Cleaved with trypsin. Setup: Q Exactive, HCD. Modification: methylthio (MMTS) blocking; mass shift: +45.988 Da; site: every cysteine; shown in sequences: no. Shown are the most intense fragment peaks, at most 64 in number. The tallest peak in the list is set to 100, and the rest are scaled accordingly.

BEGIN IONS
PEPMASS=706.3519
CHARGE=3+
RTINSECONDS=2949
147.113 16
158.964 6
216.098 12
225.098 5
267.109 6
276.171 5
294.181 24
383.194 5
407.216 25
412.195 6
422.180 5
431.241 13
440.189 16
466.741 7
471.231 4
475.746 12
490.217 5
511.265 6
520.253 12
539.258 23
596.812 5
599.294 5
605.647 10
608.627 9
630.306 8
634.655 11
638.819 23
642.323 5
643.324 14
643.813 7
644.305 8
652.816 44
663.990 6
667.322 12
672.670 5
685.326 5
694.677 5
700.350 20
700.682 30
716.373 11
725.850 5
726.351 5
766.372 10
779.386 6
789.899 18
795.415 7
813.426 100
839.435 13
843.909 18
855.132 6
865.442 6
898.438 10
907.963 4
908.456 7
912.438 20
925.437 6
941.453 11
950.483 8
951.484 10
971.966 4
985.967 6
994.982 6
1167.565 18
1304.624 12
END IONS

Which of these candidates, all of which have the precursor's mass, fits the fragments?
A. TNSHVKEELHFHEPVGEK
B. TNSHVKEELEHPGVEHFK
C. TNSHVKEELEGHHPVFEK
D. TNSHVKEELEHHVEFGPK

B. Ion matches (b and y): 13 for A, 25 for B, 15 for C and 19 for D.

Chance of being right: 99%
Peak labels: y1 (147.113), b2 (216.098), SH internal (225.098), EH internal (267.109), y2-H2O (276.171), y2 (294.181), PGVE internal (383.194), y7++ (407.216), a4 (412.195), b4-H2O (422.180), y3 (431.241), b4 (440.189), y8-H2O++ (466.741), y8++ (475.746), a5 (511.265), PGVEH internal (520.253), b5 (539.258), y10++ (596.812), y15+++ (605.647), y16+++ (634.655), y5-NH3 (642.323), b11-H2O++ (643.813), b11-NH3++ (644.305), b11++ (652.816), PGVEHF internal (667.322), y17+++ (672.670), precursor-H2O+++ (700.350), precursor-NH3+++ (700.682), y6 (716.373), y12++ (725.850), y12++ M+1 (726.351), b14++ (779.386), y13++ (789.899), y7-H2O (795.415), y7 (813.426), y14++ (839.435), b15++ (843.909), y15++ (907.963), b16++ (912.438), b8 (925.437), y8 (950.483), y16++ (951.484), b17++ (985.967), b10 (1167.565), b11 (1304.624)